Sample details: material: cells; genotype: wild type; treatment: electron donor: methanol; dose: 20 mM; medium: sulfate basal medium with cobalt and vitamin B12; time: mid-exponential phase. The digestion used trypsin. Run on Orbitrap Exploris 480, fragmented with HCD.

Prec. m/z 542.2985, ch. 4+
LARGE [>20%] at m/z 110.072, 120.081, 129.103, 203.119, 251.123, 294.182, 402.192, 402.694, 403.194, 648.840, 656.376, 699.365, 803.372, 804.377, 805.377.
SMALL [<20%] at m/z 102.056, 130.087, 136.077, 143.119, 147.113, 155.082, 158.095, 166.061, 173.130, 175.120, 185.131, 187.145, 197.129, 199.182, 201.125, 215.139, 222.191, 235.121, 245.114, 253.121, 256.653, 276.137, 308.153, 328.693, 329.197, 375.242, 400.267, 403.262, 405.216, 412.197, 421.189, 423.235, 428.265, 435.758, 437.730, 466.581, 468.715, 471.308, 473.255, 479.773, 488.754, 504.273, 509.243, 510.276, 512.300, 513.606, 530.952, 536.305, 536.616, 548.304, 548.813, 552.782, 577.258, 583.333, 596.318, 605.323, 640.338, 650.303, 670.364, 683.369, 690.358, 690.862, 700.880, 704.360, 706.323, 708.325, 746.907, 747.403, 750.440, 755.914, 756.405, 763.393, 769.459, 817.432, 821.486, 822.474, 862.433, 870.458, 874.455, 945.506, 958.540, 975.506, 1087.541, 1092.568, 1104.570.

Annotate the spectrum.
102.056 = E immonium, 110.072 = H immonium, 120.081 = F immonium, 129.103 = y1-H2O, 130.087 = y1-NH3, 147.113 = y1, 294.182 = y2, 328.693 = b6^2, 329.197 = b3, 400.267 = a4, 405.216 = y3-H2O, 423.235 = int HATL, 428.265 = b4, 435.758 = b8^2, 466.581 = y12^3, 479.773 = y8^2, 504.273 = y13^3, 536.305 = y4, 548.304 = y9^2, 596.318 = b11-NH3^2, 605.323 = y10^2, 640.338 = y11-NH3^2, 648.840 = y11^2, 656.376 = b6, 690.358 = y12-H2O^2, 690.862 = y12-NH3^2, 699.365 = y12^2, 746.907 = y13-H2O^2, 747.403 = y13-NH3^2, 750.440 = y6, 755.914 = y13^2, 769.459 = b7, 821.486 = y7, 958.540 = y8

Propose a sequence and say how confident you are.
RTAVDLLTSNHHATLLEFK, confident, 99%

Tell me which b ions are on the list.
b3, b4, b6, b7 and b8.

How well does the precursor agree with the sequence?
A theoretical m/z of 542.2971 puts the error at +2.6 ppm.

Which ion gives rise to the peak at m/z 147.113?
m/z 147.113 = y1; the last residue (K), charge 1+.